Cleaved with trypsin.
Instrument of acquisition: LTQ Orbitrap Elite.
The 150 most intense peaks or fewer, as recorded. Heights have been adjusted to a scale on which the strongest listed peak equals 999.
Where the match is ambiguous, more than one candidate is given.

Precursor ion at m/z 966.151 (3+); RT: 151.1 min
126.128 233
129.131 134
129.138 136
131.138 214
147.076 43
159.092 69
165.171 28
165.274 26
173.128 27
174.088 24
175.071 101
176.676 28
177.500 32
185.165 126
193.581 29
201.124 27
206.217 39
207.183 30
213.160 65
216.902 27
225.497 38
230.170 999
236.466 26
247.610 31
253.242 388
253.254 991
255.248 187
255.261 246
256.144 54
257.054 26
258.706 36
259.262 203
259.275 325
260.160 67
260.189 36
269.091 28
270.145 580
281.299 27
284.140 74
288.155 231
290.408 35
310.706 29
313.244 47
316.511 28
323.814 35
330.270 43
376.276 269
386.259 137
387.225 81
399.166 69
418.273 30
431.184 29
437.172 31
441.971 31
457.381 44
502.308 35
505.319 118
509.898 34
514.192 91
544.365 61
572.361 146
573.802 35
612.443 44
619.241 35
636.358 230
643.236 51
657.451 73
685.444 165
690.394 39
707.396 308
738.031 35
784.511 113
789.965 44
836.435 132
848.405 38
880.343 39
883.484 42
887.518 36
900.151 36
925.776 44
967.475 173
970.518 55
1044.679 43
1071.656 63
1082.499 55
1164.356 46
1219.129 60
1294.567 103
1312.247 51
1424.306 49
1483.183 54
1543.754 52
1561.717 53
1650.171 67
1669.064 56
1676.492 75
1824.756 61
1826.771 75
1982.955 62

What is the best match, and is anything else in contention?
SSIVLDVK(+229.16)PWDDETDMEAMEK(+229.16)
Assignment confidence: 99%
Alternatives: nothing close

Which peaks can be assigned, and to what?
376.276 -> y1, 505.319 -> y2, 636.358 -> y3, 707.396 -> y4, 836.435 -> y5, 1082.499 -> y7, 175.071 -> b2, 288.155 -> b3, 387.225 -> b4, 1071.656 -> b8, 1294.567 -> y9-H2O, 270.145 -> b3-H2O, 147.076 -> a2, 260.160 -> a3, 399.166 -> int(PWD), 514.192 -> int(PWDD), 572.361 -> int(DVK(+229.16)), 643.236 -> int(PWDDE), 685.444 -> int(LDVK(+229.16)), 159.092 -> imm(W), 230.170 -> whole tag, 126.128 -> reporter, 129.131 -> reporter, 129.138 -> reporter, 131.138 -> reporter

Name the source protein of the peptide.
Elongation factor 1-beta (MGAL_10B089654, A0A8B6H785), residues 160 to 180.

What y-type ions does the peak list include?
y1, y2, y3, y4, y5 and y7.

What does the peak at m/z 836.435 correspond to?
The annotation at m/z 836.435 is y5, which stands for the last 5 residues (EAMEK), charge 1+.